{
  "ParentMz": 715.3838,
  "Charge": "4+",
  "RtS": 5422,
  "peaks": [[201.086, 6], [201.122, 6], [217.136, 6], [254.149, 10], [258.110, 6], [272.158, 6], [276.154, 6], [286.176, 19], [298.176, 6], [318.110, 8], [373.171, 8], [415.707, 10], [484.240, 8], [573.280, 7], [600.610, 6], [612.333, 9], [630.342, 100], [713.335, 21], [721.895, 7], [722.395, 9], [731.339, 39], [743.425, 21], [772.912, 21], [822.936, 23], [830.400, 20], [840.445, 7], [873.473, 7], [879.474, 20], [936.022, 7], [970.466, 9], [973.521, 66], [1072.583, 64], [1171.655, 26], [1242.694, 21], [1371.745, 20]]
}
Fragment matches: int AE 201.086 | int SL 201.122 | int ASL-H2O 254.149 | int DAA 258.110 | int ASL 272.158 | y2 276.154 | b3 286.176 | int MDA 318.110 | int TAEA 373.171 | int PKEE 484.240 | y5-H2O 612.333 | y5 630.342 | b8-H2O 713.335 | y13++ 721.895 | y13++ isotope 722.395 | b8 731.339 | y6 743.425 | y15++ 822.936 | b9 830.400 | y16++ 879.474 | y17++ 936.022 | b11-H2O 970.466 | y8 973.521 | y9 1072.583 | y10 1171.655 | y11 1242.694 | y12 1371.745
Proposed sequence: TALMDAAGVASLLTTAEAVVTEIPKEEK (99%)
Monoisotopic mass: 2857.4994 Da | Cleavages seen: 15 of 27 | Measured neutral mass: 2857.506 Da | Order not shown by the fragments: T1-L3, M4-G8, A10-S11, T21-E22, P24-E26, E27-K28

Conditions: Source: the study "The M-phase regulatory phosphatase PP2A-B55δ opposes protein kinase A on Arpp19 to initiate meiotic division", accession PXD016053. The sample is from Xenopus laevis. Proteins trypsin-digested overnight, desalted on ZipTip C18; nanoLC (50 cm PepMap C18, 98 min gradient) on Q Exactive Plus, full scan 70,000 resolution, HCD Top20 data-dependent MS/MS. The digest was prepared with trypsin. Spectra were acquired on Q Exactive Plus.